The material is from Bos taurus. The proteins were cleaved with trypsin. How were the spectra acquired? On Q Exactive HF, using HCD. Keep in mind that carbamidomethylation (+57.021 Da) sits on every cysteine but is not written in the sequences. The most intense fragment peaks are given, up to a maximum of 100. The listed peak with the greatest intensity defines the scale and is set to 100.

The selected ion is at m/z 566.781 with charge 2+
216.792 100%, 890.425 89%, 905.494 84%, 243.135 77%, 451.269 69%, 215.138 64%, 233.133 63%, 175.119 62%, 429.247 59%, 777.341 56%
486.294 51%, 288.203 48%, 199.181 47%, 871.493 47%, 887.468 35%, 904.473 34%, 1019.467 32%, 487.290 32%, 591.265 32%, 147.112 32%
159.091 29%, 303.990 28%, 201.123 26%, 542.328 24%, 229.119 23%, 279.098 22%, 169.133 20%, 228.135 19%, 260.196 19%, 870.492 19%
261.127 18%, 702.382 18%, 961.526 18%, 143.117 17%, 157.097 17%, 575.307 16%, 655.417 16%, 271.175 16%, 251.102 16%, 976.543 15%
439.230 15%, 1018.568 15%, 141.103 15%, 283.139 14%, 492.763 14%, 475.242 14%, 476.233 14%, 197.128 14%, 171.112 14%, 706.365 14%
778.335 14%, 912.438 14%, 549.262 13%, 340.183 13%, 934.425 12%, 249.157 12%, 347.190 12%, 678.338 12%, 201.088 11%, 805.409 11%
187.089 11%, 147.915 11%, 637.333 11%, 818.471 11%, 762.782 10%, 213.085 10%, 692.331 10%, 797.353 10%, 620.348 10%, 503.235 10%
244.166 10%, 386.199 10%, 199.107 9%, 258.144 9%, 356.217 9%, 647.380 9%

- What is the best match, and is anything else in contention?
  IELWDEAEK
Confidence: 0.99

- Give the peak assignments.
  {"y7": 890.425, "b2": 243.135, "a2": 215.138, "y6": 777.341, "y8": 1019.467, "y5": 591.265, "y1": 147.112, "Imm-W": 159.091, "y4": 476.233, "y3": 347.190, "y2-18": 258.144, "b3": 356.217}

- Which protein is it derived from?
  Threonine--tRNA ligase 2, cytoplasmic (TARS3, A6QNM8), residues 586 to 594.

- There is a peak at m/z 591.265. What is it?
  The identity of the m/z 591.265 peak is y5: the last 5 residues (DEAEK), charge 1+.

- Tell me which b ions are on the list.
  b2 and b3.